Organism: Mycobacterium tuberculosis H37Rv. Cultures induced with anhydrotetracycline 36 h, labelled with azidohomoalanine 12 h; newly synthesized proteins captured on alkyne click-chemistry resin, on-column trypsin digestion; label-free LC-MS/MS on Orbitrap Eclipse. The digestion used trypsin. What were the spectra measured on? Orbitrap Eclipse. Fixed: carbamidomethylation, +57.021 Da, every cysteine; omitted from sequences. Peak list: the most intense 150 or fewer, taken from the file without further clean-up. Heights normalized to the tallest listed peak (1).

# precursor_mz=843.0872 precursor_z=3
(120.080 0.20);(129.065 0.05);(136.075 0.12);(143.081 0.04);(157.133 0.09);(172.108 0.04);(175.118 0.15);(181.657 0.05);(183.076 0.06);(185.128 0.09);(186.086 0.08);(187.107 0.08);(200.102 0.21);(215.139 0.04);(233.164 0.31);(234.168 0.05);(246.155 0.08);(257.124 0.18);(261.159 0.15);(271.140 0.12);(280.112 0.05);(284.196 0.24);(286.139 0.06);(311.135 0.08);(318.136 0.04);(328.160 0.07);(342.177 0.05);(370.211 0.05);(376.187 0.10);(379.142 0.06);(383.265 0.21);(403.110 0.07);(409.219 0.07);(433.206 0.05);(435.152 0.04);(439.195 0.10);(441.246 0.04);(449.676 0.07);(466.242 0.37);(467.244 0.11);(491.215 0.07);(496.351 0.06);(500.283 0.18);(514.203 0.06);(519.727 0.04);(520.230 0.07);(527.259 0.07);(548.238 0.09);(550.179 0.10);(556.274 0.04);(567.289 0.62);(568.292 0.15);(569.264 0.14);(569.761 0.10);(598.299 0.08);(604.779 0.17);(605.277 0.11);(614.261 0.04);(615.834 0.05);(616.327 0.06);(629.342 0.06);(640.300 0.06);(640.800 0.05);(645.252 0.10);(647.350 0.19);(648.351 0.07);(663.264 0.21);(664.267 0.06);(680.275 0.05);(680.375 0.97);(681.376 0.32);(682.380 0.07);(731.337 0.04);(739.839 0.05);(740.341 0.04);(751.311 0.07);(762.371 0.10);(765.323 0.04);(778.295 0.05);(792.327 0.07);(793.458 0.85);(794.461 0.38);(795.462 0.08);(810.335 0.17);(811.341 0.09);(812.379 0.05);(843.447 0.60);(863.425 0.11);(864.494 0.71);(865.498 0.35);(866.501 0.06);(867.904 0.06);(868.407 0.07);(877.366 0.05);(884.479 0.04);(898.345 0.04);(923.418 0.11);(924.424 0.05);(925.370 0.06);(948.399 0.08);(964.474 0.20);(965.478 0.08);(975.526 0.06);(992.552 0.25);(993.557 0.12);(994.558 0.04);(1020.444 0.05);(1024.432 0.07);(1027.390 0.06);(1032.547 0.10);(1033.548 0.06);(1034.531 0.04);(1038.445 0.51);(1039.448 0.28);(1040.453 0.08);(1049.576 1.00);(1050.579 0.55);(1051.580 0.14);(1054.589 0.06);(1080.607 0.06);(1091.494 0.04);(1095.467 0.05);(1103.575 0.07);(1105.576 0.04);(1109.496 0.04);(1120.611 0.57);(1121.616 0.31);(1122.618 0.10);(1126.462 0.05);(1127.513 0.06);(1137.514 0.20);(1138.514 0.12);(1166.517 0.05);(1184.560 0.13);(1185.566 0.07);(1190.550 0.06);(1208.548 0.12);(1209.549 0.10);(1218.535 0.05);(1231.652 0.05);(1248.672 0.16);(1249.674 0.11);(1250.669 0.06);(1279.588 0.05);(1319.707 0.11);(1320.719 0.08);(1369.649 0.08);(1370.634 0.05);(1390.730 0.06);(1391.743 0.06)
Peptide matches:
1) IFDDGDFLDVAAQAGQAIITGYAR | firm
Modifications: none
Chemical formula: C113H171N29O37
Precursor error: +0.3 ppm
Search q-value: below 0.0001
Observed mass: 2526.240 Da
Peak labels: 120.08 = imm. F, 129.07 = int AG, 136.08 = imm. Y, 143.08 = int AA, 157.13 = int AI-CO, 172.11 = int AQ-CO, 175.12 = y1, 185.13 = int AI, 186.09 = int GQ, 200.10 = int AQ, 215.14 = int IT, 233.16 = a2, 234.17 = a2 M+1, 246.16 = y2, 257.12 = int QAG, 261.16 = b2, 271.14 = int AAQ, 286.14 = int DVA, 328.16 = int AQAG, 342.18 = int AAQA, 370.21 = int VAAQ, 376.19 = b3, 403.11 = int DDGD, 409.22 = y3, 433.21 = int GDFL, 435.15 = int FDDG, 466.24 = y4, 467.24 = y4 M+1, 491.22 = b4, 548.24 = b5, 567.29 = y5, 568.29 = y5 M+1, 615.83 = y12-H2O++, 616.33 = y12-NH3++, 645.25 = b6-H2O, 663.26 = b6, 664.27 = b6 M+1, 680.38 = y6, 681.38 = y6 M+1, 682.38 = y6 M+2, 792.33 = b7-H2O, 793.46 = y7, 794.46 = y7 M+1, 795.46 = y7 M+2, 810.34 = b7, 811.34 = b7 M+1, 864.49 = y8, 865.50 = y8 M+1, 866.50 = y8 M+2, 923.42 = b8, 924.42 = b8 M+1, 975.53 = y9-NH3, 992.55 = y9, 993.56 = y9 M+1, 994.56 = y9 M+2, 1020.44 = b9-H2O, 1032.55 = y10-NH3, 1033.55 = y10-NH3 M+1, 1038.45 = b9, 1039.45 = b9 M+1, 1040.45 = b9 M+2, 1049.58 = y10, 1050.58 = y10 M+1, 1051.58 = y10 M+2, 1103.58 = y11-NH3, 1120.61 = y11, 1121.62 = y11 M+1, 1122.62 = y11 M+2, 1137.51 = b10, 1138.51 = b10 M+1, 1190.55 = b11-H2O, 1208.55 = b11, 1209.55 = b11 M+1, 1231.65 = y12-NH3, 1248.67 = y12, 1249.67 = y12 M+1, 1250.67 = y12 M+2, 1279.59 = b12, 1319.71 = y13, 1320.72 = y13 M+1, 1390.73 = y14, 1391.74 = y14 M+1
Further peaks fit a co-eluting peptide: CFASDVAM(ox)EVTTDAVQLFGGAGYTTDFPVER (4+, m/z 843.39): 379.14 = b3, 500.28 = y4, 647.35 = y5, 680.28 = b6, 751.31 = b7, 863.43 = y7, 898.35 = b8, 964.47 = y8, 1027.39 = b9, 1126.46 = b10, 1184.56 = y10, 1369.65 = y13